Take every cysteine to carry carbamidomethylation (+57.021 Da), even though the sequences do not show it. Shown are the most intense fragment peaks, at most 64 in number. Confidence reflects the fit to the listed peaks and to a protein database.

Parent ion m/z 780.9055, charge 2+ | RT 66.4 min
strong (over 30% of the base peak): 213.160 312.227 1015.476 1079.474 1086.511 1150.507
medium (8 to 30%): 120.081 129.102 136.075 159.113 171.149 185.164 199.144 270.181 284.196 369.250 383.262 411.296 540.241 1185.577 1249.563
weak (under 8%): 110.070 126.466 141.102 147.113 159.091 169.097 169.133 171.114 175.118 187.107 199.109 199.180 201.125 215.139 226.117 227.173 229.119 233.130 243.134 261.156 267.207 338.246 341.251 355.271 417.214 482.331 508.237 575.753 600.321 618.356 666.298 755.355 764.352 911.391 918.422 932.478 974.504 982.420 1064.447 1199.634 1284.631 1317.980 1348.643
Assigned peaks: {"175.12": "y1", "508.24": "y3", "666.30": "y5", "911.39": "y7", "982.42": "y8", "1079.47": "y9", "540.24": "y9++", "1150.51": "y10", "575.75": "y10++", "1249.56": "y11", "1348.64": "y12", "213.16": "b2", "312.23": "b3", "411.30": "b4", "482.33": "b5", "918.42": "y8-CH4SO", "1015.48": "y9-CH4SO", "1086.51": "y10-CH4SO", "1185.58": "y11-CH4SO", "185.16": "a2", "141.10": "internal AP-CO", "169.10": "internal AP", "171.11": "internal VA", "171.15": "internal VV-CO", "199.14": "internal VV", "270.18": "internal VVA", "383.26": "internal IVVA", "159.09": "Imm-W"}
Match: VIVVAPAMNSAM[Oxidation]WR
Probability correct: 0.80
Lower-ranked matches: VIVVAPAM[Oxidation]NSAMWR - 0.20
Taxon: Sordaria macrospora

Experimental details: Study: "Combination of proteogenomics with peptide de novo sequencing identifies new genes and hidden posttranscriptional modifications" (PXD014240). Sample origin: Sordaria macrospora. Recorded for this sample: strain: R19027 (wild type); genotype: wild type; genome: PRJNA391581; material: mycelium; time: 7 days; medium: BMM liquid medium; method: trypsin digestion, pH 8. Digestion enzyme: trypsin.